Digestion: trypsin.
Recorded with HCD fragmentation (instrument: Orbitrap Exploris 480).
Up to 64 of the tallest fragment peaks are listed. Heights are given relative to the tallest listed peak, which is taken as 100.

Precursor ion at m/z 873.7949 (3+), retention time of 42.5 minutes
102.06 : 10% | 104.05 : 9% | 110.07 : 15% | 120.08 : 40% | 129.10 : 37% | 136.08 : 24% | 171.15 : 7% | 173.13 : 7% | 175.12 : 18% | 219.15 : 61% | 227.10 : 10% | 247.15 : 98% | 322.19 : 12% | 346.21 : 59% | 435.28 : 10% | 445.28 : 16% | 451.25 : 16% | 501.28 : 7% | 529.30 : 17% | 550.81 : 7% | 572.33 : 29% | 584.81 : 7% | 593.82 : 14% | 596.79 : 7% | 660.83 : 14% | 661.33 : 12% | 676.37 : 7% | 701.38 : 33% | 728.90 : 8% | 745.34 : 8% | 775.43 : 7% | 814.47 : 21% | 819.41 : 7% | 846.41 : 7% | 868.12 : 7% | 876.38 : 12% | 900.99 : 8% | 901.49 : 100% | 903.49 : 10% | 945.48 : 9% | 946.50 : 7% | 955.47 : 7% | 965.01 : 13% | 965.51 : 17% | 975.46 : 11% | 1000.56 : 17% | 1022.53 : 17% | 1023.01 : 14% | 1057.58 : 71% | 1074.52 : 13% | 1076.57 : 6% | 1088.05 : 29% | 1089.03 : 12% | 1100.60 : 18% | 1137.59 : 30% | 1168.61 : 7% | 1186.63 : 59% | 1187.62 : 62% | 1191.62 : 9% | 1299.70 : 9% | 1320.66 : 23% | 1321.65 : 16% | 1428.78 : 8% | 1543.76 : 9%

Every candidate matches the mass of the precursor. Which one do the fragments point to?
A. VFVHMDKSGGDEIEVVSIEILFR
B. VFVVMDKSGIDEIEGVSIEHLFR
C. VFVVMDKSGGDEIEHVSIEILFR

Answer: B (VFVVMDKSGIDEIEGVSIEHLFR).

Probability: 0.99
Explained peaks: {"imm(E)": 102.06, "imm(M)": 104.05, "imm(H)": 110.07, "imm(F)": 120.08, "y1": 175.12, "a2": 219.15, "b2": 247.15, "y2": 322.19, "b3": 346.21, "y3": 435.28, "b4": 445.28, "y7++": 451.25, "y9++": 529.30, "y4": 572.33, "y10-H2O++": 584.81, "y10++": 593.82, "b12++": 660.83, "y5": 701.38, "y6": 814.47, "p-NH3+++": 868.12, "y7": 901.49, "b9-H2O": 945.48, "y17++": 965.01, "y17++ isotope": 965.51, "y8": 1000.56, "y18++": 1022.53, "y9": 1057.58, "b10": 1076.57, "y19++": 1088.05, "y20++": 1137.59, "y10-H2O": 1168.61, "y10": 1186.63, "y10 isotope": 1187.62, "b11": 1191.62, "y11": 1299.70, "b12": 1320.66, "y12": 1428.78, "y13": 1543.76}